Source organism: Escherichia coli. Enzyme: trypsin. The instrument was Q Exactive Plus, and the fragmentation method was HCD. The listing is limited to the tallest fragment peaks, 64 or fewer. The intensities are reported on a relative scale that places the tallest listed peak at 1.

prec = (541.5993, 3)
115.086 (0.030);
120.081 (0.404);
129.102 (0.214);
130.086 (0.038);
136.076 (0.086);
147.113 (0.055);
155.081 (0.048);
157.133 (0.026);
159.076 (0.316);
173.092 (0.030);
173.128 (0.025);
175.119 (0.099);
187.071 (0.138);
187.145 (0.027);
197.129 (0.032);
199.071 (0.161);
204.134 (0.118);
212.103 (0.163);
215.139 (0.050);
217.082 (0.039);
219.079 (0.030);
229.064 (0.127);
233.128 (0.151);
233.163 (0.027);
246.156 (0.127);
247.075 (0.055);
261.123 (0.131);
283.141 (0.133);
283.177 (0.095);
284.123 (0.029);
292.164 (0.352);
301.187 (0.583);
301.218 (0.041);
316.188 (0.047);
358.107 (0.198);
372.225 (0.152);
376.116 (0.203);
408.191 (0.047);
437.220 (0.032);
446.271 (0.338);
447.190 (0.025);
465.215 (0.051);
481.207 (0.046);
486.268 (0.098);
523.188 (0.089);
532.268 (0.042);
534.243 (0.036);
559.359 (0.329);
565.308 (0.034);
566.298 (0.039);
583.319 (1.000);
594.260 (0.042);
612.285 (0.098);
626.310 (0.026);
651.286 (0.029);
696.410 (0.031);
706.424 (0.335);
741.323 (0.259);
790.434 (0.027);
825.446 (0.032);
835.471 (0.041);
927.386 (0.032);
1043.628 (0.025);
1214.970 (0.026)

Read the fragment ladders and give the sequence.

Precursor m/z 541.5993 at 3+ works out to 1621.776 Da neutral mass.

y fragments, read from the C-terminus, starting with one water and one proton (19.018):
y1 147.113: +128.095 = K
y2 204.134: +57.021 = G
y3 301.187: +97.053 = P
y4 372.225: +71.038 = A
y5 486.268: +114.043 = N
y6 583.319: +97.051 = P
y7 696.410: +113.091 = L/I
y8 825.446: +129.036 = E
How far from the last y ion to MH+? 797.34 = residues left unassigned

Reading from the N-terminal end, the b series starts at a proton (1.007):
b(n) 187.071: +186.064 = a gap that may be W, or A + D, or E + G (this step gives no order)
b(n) 284.123: +97.052 = P
b(n) 447.190: +163.067 = Y
b(n) 594.260: +147.070 = F
b(n) 927.386: +333.126 = a gap that may be M(+15.99) + W (this step gives no order)

b 594.260 plus y 825.446 differs from the neutral mass plus two protons by 204.08 = a gap that may be F + G (this step gives no order)

That gives <186.064>PYF<204.08>ELPNAPGK; these steps do not settle the rest. I and L are not distinguished.

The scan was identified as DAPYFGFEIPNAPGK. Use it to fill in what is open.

Gap 186.064 -> DA (186.064)
Gap 204.08 -> GF (204.090)
Total: 1621.778 Da calculated, 1621.776 Da from the precursor.

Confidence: 99%
Assignments: 120.081 imm(F) | 129.102 y1-H2O | 130.086 y1-NH3 | 136.076 imm(Y) | 147.113 y1 | 155.081 int(PG) | 159.076 a2 | 187.071 b2 | 204.134 y2 | 212.103 int(PN) | 233.128 int(PY-CO) | 261.123 int(PY) | 283.141 int(PNA) | 283.177 y3-H2O | 284.123 b3 | 292.164 y6²⁺ | 301.187 y3 | 372.225 y4 | 408.191 int(PYF) | 447.190 b4 | 465.215 int(PYFG) | 481.207 int(FGFE) | 486.268 y5 | 566.298 y6-NH3 | 583.319 y6 | 594.260 b5 | 612.285 int(PYFGF) | 696.410 y7 | 741.323 int(PYFGFE) | 825.446 y8 | 927.386 b8